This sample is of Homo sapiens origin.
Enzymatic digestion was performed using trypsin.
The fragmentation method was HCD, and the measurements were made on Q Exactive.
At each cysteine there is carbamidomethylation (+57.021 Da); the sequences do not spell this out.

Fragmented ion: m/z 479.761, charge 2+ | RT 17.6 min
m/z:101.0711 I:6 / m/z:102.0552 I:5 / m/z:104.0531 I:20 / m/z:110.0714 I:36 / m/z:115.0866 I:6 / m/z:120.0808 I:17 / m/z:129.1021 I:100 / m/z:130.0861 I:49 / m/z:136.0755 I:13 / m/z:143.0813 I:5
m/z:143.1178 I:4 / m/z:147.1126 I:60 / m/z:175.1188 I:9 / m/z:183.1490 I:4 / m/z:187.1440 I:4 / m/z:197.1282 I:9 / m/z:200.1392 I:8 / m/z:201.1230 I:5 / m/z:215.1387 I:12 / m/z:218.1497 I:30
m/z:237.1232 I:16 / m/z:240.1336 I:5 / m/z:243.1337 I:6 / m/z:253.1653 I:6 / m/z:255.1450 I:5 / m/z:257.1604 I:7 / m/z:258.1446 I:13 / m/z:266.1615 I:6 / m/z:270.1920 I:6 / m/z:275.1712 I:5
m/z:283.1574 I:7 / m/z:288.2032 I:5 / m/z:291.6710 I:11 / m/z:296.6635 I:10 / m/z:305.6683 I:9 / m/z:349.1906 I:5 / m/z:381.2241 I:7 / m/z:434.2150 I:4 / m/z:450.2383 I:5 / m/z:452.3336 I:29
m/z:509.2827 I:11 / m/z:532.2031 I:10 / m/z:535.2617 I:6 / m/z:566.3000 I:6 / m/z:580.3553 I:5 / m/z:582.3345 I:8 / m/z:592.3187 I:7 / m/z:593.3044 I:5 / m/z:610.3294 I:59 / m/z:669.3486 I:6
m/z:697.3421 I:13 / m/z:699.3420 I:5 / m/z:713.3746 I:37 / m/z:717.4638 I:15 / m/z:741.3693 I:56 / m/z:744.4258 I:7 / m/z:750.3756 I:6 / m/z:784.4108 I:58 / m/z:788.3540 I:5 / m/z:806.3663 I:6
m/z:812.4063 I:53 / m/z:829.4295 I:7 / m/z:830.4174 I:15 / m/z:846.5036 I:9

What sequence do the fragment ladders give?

Precursor (2+) at m/z 479.761: neutral mass 957.507 Da.

y series (read from the C-terminus; start 19.018, water plus a proton):
y1 147.1126: +128.0948 = K
y2 218.1497: +71.0371 = A
y3 349.1906: +131.0409 = M
y4 450.2383: +101.0477 = T
The gap from the last y ion to the whole peptide (MH+) is 508.28, which corresponds to an open gap

The b series goes from the N-terminus, and its starting value is a proton (1.007):
b? 381.2241: +380.2168 = an open gap
b? 509.2827: +128.0586 = Q
b? 610.3294: +101.0467 = T
b? 741.3693: +131.0399 = M
b? 812.4063: +71.0370 = A
How far from the last b ion to MH+ minus water? 128.10 = K

What the steps support is <gap 380.2168>QTMAK; they leave the rest open.

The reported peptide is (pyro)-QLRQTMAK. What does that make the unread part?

The gap of 380.2168 is (pyro)-QLR, calculated 380.217.
Peptide mass: 957.507 Da (calculated).

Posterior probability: 0.99
Assignments:
y1-H2O: 129.1021
y1: 147.1126
b5: 610.3294
a7: 784.4108
b6: 741.3693
b7: 812.4063
y1-NH3: 130.0861
a6: 713.3746
y2: 218.1497
imm M: 104.0531
b4: 509.2827
b5-H2O^2: 296.6635
a2: 197.1282
b5^2: 305.6683
y2-H2O: 200.1392
a5: 582.3345
b5-H2O: 592.3187
b3: 381.2241
int(LR): 270.1920
imm Q: 101.0711
b4^2: 255.1450
y2-NH3: 201.1230
y3: 349.1906
b5-NH3: 593.3044
y4: 450.2383